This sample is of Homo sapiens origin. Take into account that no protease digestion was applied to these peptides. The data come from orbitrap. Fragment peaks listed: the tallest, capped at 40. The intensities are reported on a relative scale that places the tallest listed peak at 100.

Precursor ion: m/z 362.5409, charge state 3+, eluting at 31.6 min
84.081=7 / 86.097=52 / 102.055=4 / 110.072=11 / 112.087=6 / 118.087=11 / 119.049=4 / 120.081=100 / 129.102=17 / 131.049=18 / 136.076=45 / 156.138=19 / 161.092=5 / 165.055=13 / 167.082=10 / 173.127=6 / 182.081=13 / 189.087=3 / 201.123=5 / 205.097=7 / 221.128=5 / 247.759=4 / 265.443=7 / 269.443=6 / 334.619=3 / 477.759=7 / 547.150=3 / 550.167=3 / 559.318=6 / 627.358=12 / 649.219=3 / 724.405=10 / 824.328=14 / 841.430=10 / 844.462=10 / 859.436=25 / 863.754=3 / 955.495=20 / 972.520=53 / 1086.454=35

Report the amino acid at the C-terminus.
That is leucine or isoleucine (L/I).

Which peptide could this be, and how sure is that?
IQREPSSRL (very strong, 98%)

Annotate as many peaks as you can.
y8 (972.520); immonium L/I (86.097); y8-NH3 (955.495); y7 (844.462); b8^2+ (477.759); y5 (559.318); immonium R-NH3 (112.087); immonium E (102.055)

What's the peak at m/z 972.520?
Identity of m/z 972.520: y8 - the last 8 residues (QREPSSRL), charge 1+.

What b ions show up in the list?
b8.

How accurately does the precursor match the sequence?
The theoretical value, m/z 362.5402, yields a relative error of +1.8 ppm.

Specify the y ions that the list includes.
y5, y7 and y8.